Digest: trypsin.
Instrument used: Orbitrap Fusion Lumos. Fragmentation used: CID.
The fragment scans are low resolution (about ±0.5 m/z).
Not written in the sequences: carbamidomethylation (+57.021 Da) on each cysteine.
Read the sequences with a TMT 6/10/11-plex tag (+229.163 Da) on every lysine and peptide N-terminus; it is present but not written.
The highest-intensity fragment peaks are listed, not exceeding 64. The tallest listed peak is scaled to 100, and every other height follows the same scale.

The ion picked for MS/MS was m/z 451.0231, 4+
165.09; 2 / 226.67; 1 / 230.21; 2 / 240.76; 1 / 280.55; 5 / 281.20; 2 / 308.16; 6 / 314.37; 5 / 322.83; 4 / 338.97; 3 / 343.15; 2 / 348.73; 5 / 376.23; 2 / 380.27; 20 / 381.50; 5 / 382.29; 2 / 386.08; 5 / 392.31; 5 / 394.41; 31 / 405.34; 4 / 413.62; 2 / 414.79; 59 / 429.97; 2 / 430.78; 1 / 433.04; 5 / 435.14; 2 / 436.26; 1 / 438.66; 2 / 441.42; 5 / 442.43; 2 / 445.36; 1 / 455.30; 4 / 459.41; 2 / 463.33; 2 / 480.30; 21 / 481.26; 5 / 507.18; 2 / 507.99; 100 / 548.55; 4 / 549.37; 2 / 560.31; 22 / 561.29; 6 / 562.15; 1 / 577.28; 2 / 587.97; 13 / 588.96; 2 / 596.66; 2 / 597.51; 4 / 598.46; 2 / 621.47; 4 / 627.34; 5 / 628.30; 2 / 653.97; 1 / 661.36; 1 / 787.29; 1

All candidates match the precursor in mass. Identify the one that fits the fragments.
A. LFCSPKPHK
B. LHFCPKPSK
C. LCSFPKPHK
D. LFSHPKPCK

Answer: B (LHFCPKPSK). b and y ions matched in the spectrum: 4 for A, 21 for B, 4 for C and 3 for D.

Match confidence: 99%
Assigned peaks: 343.15 [b1] | 394.41 [b4++] | 414.79 [b6+++] | 459.41 [y4++] | 463.33 [y2] | 480.30 [b2] | 481.26 [b2 iso1] | 507.99 [y5++] | 560.31 [y3] | 561.29 [y3 iso1] | 587.97 [y6++] | 621.47 [b6++] | 627.34 [b3] | 628.30 [b3 iso1]